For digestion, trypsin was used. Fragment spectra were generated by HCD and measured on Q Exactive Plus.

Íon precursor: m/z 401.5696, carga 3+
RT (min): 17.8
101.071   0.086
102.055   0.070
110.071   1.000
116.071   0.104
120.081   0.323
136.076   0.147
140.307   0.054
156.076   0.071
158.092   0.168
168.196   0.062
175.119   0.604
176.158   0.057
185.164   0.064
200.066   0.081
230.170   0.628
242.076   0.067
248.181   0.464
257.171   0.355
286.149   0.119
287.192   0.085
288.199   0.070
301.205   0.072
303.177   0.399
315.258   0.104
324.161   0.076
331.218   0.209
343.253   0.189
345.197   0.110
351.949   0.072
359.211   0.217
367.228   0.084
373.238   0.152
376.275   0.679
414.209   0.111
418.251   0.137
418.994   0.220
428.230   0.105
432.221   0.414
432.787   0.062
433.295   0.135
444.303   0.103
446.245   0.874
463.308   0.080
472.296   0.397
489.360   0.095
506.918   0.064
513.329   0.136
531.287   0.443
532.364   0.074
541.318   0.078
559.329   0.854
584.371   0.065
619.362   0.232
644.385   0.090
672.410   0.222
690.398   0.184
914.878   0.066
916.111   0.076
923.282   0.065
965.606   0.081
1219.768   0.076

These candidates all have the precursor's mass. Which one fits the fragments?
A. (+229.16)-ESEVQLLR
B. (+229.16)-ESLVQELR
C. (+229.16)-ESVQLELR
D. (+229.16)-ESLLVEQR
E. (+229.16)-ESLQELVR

Candidate D. Looking at matched b and y ions, we get 4 for A, 6 for B, 4 for C, 8 for D and 5 for E.

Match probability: 0.99
Ion assignments: Imm-Q at 101.071, Imm-E at 102.055, y1-NH3 at 158.092, y1 at 175.119, cleaved tag at 230.170, y2-NH3 at 286.149, y2 at 303.177, a1 at 331.218, b1 at 359.211, y3-H2O at 414.209, a2 at 418.251, b2-H2O at 428.230, y3 at 432.221, b2 at 446.245, y4 at 531.287, b3-H2O at 541.318, b3 at 559.329, b4 at 672.410